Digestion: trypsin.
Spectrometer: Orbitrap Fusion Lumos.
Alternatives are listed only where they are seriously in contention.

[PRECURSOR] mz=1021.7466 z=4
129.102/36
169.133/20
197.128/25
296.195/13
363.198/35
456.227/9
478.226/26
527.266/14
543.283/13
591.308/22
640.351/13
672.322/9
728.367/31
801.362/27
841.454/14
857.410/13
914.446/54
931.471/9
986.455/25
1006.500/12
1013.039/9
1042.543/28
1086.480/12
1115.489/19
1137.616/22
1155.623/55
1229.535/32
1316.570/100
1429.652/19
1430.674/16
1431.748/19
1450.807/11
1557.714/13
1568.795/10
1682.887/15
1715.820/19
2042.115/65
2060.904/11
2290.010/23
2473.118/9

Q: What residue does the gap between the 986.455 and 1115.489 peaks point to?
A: The peaks are 129.034 apart, matching glutamate (E) with residue mass 129.043.

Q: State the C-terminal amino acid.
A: That is arginine (R).

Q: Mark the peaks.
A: 363.198 -> y3, 478.226 -> y4, 591.308 -> y5, 728.367 -> y6, 857.410 -> y7, 986.455 -> y8, 1115.489 -> y9, 1229.535 -> y10, 1316.570 -> y11, 1429.652 -> y12, 1557.714 -> y13, 2060.904 -> y18, 2290.010 -> y20, 543.283 -> b5, 672.322 -> b6, 801.362 -> b7, 914.446 -> b8, 1042.543 -> b9, 1155.623 -> b10, 1450.807 -> b13, 841.454 -> b15++, 1086.480 -> y19-NH3++, 1137.616 -> b10-H2O, 169.133 -> internal-PV-CO, 197.128 -> internal-PV, 296.195 -> internal-PVV, 456.227 -> internal-PVVC[+57.0215], 527.266 -> internal-PVVC[+57.0215]A, 640.351 -> internal-PVVC[+57.0215]AL

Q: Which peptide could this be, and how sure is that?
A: KADVEEEIKIPVVC[+57.0215]ALTQEESSAQLSNEEEHLDSTR [99%]

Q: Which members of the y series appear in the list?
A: y3, y4, y5, y6, y7, y8, y9, y10, y11, y12, y13, y18 and y20.

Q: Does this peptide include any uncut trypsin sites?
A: The sequence shows 2: after K1 and K9.

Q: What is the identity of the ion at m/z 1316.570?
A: m/z 1316.570 is assigned as y11, that is, the last 11 residues (SNEEEHLDSTR), charge 1+.

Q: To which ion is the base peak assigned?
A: You are looking at y11 at m/z 1316.570, which corresponds to the last 11 residues (SNEEEHLDSTR), charge 1+.